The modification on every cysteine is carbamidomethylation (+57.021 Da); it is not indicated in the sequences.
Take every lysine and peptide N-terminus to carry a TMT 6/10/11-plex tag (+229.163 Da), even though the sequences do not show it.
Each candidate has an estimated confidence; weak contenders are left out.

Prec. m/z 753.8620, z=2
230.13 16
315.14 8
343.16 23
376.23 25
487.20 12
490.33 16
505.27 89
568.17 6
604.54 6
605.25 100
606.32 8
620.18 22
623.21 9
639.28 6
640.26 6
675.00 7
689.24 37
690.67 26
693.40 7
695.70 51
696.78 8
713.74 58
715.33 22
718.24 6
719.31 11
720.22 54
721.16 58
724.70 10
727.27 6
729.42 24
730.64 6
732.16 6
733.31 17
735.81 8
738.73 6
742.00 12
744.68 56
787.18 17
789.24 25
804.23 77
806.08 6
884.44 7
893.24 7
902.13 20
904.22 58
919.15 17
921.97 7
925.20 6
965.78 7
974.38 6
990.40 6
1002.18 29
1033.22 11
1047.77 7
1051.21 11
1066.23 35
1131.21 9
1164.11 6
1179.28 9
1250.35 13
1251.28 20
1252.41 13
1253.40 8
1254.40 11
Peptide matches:
#1 LFDDS(+79.97)DEK [99%]
Modified residues: phosphorylation on S5 | Molecular formula: C57[13C]8H102N11[15N]2O25P | Explained intensity: 58% | Protein match: 17S U2 SnRNP complex component HTATSF1 (Htatsf1, Q8BGC0) | Location: 675-682 | Species: Mus musculus | Measured neutral mass: 1505.709 Da
Interpreted peaks: 376.23: y1, 505.27: y2, 620.18: y3, 787.18: y4, 902.13: y5, 343.16: b1, 490.33: b2, 605.25: b3, 720.22: b4, 1002.18: b6, 1131.21: b7, 487.20: y2-H2O, 689.24: y4-H3PO4, 804.23: y5-H3PO4, 919.15: y6-H3PO4, 1066.23: y7-H3PO4, 789.24: b5-H3PO4, 904.22: b6-H3PO4, 1033.22: b7-H3PO4, 315.14: a1, 744.68: precursor-H2O++, 606.32: b3 13C

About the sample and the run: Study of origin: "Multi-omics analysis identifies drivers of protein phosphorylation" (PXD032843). Organism(s): Mus musculus. Experimental condition: strain: Collaborative Cross strains (mixed in multiplex); material: liver; treatment: fasted 6 hours; extract: Fe-NTA phosphopeptide enrichment; multiplexed samples: male and female mice of 58 Collaborative Cross strains plus pooled reference. The peptides come from proteins digested with trypsin. Fragmentation mode: CID. Fragment masses are of low resolution, good to about 0.5 m/z.